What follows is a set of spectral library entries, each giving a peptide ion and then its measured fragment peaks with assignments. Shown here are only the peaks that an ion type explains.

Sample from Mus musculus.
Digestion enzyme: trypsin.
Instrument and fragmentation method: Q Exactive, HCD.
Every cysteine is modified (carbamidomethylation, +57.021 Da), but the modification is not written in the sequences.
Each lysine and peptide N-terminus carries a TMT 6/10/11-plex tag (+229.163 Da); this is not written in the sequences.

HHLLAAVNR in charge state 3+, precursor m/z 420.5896
110.071 999 immonium H
112.087 42 immonium R-NH3
115.087 30 internal AA-CO
143.081 23 internal AA
143.118 42 internal AV-CO
157.133 27 internal LA-CO
158.092 54 y1-NH3+
171.112 25 internal AV
175.119 219 y1+
185.128 49 internal LA
199.180 41 internal LL-CO
214.118 23 internal VN
223.155 42 internal HL-CO
227.175 24 internal LL
230.170 280 whole tag
242.150 22 internal AAV
251.150 23 internal HL
252.647 323 b2++
256.165 78 internal LAA
272.135 160 y2-NH3+
289.161 32 y2+
309.189 92 b3++
339.234 125 a1+
365.732 28 b4++
367.229 771 b1+
371.204 39 y3-NH3+
388.230 44 y3+
401.250 24 b5++
459.267 129 y4+
476.292 122 a2+
504.287 424 b2+
513.278 30 y5-NH3+
530.304 335 y5+
617.371 24 b3+
643.388 290 y6+
756.471 63 y7+
Match probability: 99%

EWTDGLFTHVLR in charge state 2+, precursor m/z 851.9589
102.055 63 immonium E
110.071 999 immonium H
120.081 360 immonium F
158.092 67 y1-NH3+
159.091 90 immonium W
175.119 537 y1+
209.139 70 internal HV-CO
211.119 48 internal TH-CO
230.170 993 whole tag
237.134 112 internal HV
239.114 74 internal TH
288.203 85 y2+
331.217 329 a1+
338.183 53 internal THV
359.212 495 b1+
387.271 49 y3+
517.296 73 a2+
524.329 77 y4+
545.292 127 b2+
625.378 50 y5+
646.340 58 b3+
649.821 69 b9-H2O++
658.826 126 b9++
761.365 334 b4+
772.445 62 y6+
818.387 165 b5+
903.478 74 a6+
931.471 261 b6+
942.551 619 y8+
1057.585 98 y9+
1078.540 159 b7+
1158.625 128 y10+
1161.577 154 b8-H2O+
1179.588 202 b8+
1316.645 51 b9+
1344.707 201 y11+
Match probability: 99%

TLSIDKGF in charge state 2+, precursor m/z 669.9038
230.170 999 whole tag
303.222 171 a1+
331.217 427 b1+
415.286 26 internal KG
416.306 99 a2+
426.290 38 b2-H2O+
444.301 231 b2+
503.339 49 a3+
513.322 54 b3-H2O+
531.333 320 b3+
558.854 73 b6++
580.364 629 y3+
587.364 61 b7++
616.421 63 a4+
626.406 56 b4-H2O+
644.416 109 b4+
660.901 83 parent-H2O++
695.391 181 y4+
741.433 18 b5-H2O+
759.443 521 b5+
808.474 104 y5+
895.507 222 y6+
1008.591 172 y7+
Match probability: 99%

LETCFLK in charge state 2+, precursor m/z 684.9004
120.081 28 immonium F
133.043 18 immonium C(cam)
230.170 999 whole tag
262.085 16 internal TC
315.259 173 a1+
343.254 203 b1+
376.275 335 y1+
409.153 20 internal TCF
444.301 84 a2+
472.296 226 b2+
489.359 187 y2+
545.349 32 a3+
573.344 82 b3+
636.427 108 y3+
675.896 42 parent-H2O++
705.379 80 a4+
733.374 165 b4+
796.458 90 y4+
852.447 92 a5+
880.443 156 b5+
897.505 147 y5+
965.532 32 a6+
993.525 107 b6+
1008.540 24 y6-H2O+
1026.548 133 y6+
Match probability: 99%

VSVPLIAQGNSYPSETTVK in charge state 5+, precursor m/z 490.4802
102.055 97 immonium E
136.076 648 immonium Y
157.097 112 internal PS-CO
167.081 88 internal PS-H2O
185.092 141 internal PS
200.103 66 internal AQ
211.144 74 internal PL
230.170 448 whole tag
296.124 107 internal PSE-H2O
314.134 68 internal PSE
329.239 86 b1+
376.275 999 y1+
398.260 60 b2-H2O+
416.270 282 b2+
475.344 292 y2+
487.344 93 a3+
497.331 70 b3-H2O+
515.339 522 b3+
576.391 134 y3+
677.437 85 y4+
725.475 424 b5+
838.559 90 b6+
893.513 75 y6+
Match probability: 99%

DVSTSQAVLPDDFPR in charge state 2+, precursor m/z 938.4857
112.087 63 immonium R-NH3
120.081 41 immonium F
158.092 56 y1-NH3+
175.119 314 y1+
230.170 339 whole tag
255.145 315 y2-NH3+
272.171 220 y2+
328.113 115 internal PDD
345.197 578 b1+
402.213 64 y3-NH3+
416.270 144 a2+
419.239 999 y3+
444.265 218 b2+
475.182 59 internal PDDF
531.297 168 b3+
534.266 451 y4+
604.350 50 a4+
614.333 47 b4-H2O+
632.344 95 b4+
691.382 33 a5+
701.364 52 b5-H2O+
719.376 109 b5+
729.319 54 y6-NH3+
746.346 204 y6+
819.439 62 a6+
829.426 60 b6-H2O+
847.434 231 b6+
859.428 111 y7+
890.474 44 a7+
918.471 403 b7+
929.475 34 parent-H2O++
958.497 57 y8+
989.542 40 a8+
1017.540 335 b8+
1029.536 80 y9+
1130.624 171 b9+
1157.593 34 y10+
1244.625 84 y11+
1345.673 70 y12+
1432.703 139 y13+
1457.726 60 b12+
1531.772 116 y14+
Match probability: 99%